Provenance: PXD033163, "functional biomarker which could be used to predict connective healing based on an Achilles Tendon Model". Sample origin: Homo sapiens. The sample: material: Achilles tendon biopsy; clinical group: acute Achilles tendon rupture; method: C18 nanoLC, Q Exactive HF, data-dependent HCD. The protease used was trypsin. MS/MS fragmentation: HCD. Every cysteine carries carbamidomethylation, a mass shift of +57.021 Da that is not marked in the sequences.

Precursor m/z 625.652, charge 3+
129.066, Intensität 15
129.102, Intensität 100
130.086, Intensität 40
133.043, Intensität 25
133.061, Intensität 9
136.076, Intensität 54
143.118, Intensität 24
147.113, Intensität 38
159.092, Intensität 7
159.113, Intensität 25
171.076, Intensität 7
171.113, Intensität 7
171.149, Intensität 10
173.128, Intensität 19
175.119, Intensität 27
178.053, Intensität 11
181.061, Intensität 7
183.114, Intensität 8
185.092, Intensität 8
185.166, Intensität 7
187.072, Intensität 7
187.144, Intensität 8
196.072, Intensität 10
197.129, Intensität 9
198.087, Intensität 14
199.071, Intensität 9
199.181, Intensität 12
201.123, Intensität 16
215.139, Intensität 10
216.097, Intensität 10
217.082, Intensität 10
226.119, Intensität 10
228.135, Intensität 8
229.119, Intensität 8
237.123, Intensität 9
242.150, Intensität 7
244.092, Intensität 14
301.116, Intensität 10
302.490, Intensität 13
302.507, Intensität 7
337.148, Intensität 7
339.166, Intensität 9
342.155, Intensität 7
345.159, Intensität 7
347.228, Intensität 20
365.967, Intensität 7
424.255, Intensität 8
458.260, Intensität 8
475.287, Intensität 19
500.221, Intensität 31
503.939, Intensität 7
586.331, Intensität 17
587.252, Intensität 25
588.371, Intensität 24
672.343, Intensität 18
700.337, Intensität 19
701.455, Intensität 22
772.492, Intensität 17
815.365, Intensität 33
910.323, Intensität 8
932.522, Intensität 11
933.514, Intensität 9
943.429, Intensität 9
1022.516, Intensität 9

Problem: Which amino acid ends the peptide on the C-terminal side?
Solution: Lysine (K)

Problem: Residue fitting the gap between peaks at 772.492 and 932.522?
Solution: The distance between the peaks is 160.030, which fits the residue mass of cysteine (C) with carbamidomethylation, 160.031.

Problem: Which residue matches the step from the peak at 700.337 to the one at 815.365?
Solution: A difference of 115.028 is observed; it matches aspartate (D), residue mass 115.027.

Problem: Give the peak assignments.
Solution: 147.113 [y1 +K], 347.228 [y3 +SI], 475.287 [y4 +Q], 588.371 [y5 +I], 701.455 [y6 +L], 772.492 [y7 +A], 932.522 [y8 +C], 500.221 [b5], 587.252 [b6 +S], 700.337 [b7 +I], 815.365 [b8 +D], 943.429 [b9 +Q], 129.102 [y1-H2O], 130.086 [y1-NH3], 458.260 [y4-NH3], 342.155 [b7-NH3²⁺], 672.343 [a7], 345.159 [int. CAL], 133.043 [immonium C(cam)]

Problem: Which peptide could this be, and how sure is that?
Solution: GNRGDSIDQCALIQSIK, 0.99

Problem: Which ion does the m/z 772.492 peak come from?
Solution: The peak at m/z 772.492 is assigned to y7, which represents the last 7 residues (ALIQSIK), charge 1+.